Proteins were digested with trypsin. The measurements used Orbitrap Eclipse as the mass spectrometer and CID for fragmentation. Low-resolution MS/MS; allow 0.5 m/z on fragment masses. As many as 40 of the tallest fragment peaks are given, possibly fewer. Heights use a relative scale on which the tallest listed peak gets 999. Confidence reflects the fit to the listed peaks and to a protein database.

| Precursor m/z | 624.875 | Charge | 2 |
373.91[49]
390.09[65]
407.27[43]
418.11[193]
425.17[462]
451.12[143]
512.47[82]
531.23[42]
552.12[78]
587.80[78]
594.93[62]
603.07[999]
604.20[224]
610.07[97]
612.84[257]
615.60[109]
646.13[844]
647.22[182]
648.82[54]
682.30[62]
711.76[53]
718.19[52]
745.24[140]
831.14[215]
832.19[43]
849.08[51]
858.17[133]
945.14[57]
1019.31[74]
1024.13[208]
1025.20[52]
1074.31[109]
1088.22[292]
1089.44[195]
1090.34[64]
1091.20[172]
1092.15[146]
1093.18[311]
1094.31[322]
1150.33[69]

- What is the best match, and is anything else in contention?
  (+304.21)-IIDVLSER
Reliability: 0.99
Alternative assignments: nothing close

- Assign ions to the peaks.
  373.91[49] [y3-NH3+]
390.09[65] [a1+]
407.27[43] [n/a]
418.11[193] [b1+]
425.17[462] [n/a]
451.12[143] [n/a]
512.47[82] [n/a]
531.23[42] [b2+]
552.12[78] [n/a]
587.80[78] [n/a]
594.93[62] [n/a]
603.07[999] [y5+]
604.20[224] [y5+ isotope]
610.07[97] [n/a]
612.84[257] [n/a]
615.60[109] [precursor-H2O++]
646.13[844] [b3+]
647.22[182] [b3+ isotope]
648.82[54] [n/a]
682.30[62] [n/a]
711.76[53] [n/a]
718.19[52] [y6+]
745.24[140] [b4+]
831.14[215] [y7+]
832.19[43] [y7+ isotope]
849.08[51] [n/a]
858.17[133] [b5+]
945.14[57] [n/a]
1019.31[74] [n/a]
1024.13[208] [n/a]
1025.20[52] [n/a]
1074.31[109] [b7+]
1088.22[292] [n/a]
1089.44[195] [n/a]
1090.34[64] [n/a]
1091.20[172] [n/a]
1092.15[146] [n/a]
1093.18[311] [n/a]
1094.31[322] [n/a]
1150.33[69] [n/a]

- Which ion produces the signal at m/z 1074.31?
  m/z 1074.31 is labelled b7+, which refers to the first 7 residues (IIDVLSE), charge 1+.

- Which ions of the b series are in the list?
  b1, b2, b3, b4, b5 and b7.

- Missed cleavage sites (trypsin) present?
  No.

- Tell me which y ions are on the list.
  y5, y6 and y7.